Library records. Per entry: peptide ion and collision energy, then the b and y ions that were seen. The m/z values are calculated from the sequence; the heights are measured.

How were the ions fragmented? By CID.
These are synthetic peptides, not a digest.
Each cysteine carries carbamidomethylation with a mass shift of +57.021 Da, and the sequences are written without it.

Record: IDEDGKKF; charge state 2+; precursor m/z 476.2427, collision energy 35
• 723.367; 100 (y6+)
• 362.187; 87 (y6++)
• 419.701; 79 (y7++)
• 229.118; 66 (b2+)
• 393.703; 61 (b7++)
• 838.394; 60 (y7+)
• 594.325; 42 (y5+)
• 786.399; 38 (b7+)
• 166.086; 29 (y1+)
• 294.181; 25 (y2+)
• 658.304; 21 (b6+)
• 358.161; 13 (b3+)
• 530.209; 6 (b5+)
• 422.276; 5 (y3+)
• 297.666; 4 (y5++)
• 240.152; 3 (y4++)
• 479.298; 3 (y4+)
• 329.656; 1 (b6++)

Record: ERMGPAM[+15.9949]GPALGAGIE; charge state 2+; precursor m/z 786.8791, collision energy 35
• 713.352; 100 (b15++)
• 1127.534; 43 (b11+)
• 656.810; 40 (b14++)
• 628.300; 23 (b13++)
• 1014.450; 19 (b10+)
• 642.303; 18 (b6+)
• 559.309; 15 (y6+)
• 1255.592; 14 (b13+)
• 446.225; 12 (y5+)
• 1184.555; 11 (b12+)
• 727.398; 10 (y8+)
• 846.360; 10 (b8+)
• 474.213; 9 (b4+)
• 931.455; 9 (y10+)
• 1287.607; 9 (y14+)
• 722.358; 8 (y15++)
• 1099.545; 7 (y12+)
• 1156.567; 6 (y13+)
• 389.203; 5 (y4+)
• 286.151; 4 (b2+)
• 318.166; 4 (y3+)
• 571.266; 4 (b5+)
• 592.781; 4 (b12++)
• 630.346; 4 (y7+)
• 1312.614; 4 (b14+)
• 564.270; 3 (b11++)
• 261.145; 2 (y2+)
• 417.191; 2 (b3+)
• 943.412; 2 (b9+)
• 1002.492; 2 (y11+)
• 423.683; 1 (b8++)
• 507.728; 1 (b10++)

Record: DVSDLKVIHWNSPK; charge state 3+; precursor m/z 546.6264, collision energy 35
• 712.388; 100 (y12++)
• 611.359; 12 (y10++)
• 668.872; 8 (y11++)
• 631.320; 6 (y5+)
• 215.103; 5 (b2+)
• 504.280; 4 (b9++)
• 768.379; 4 (y6+)
• 384.693; 2 (y6++)
• 490.769; 2 (y8++)
• 870.493; 2 (b8+)
• 881.463; 2 (y7+)
• 445.241; 1 (y4+)
• 746.383; 1 (b13++)
• 757.409; 1 (b7+)
• 980.531; 1 (y8+)

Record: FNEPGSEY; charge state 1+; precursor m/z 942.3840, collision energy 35
• 552.230; 100 (y5+)
• 761.310; 46 (b7+)
• 681.273; 10 (y6+)
• 632.267; 6 (b6+)
• 545.235; 1 (b5+)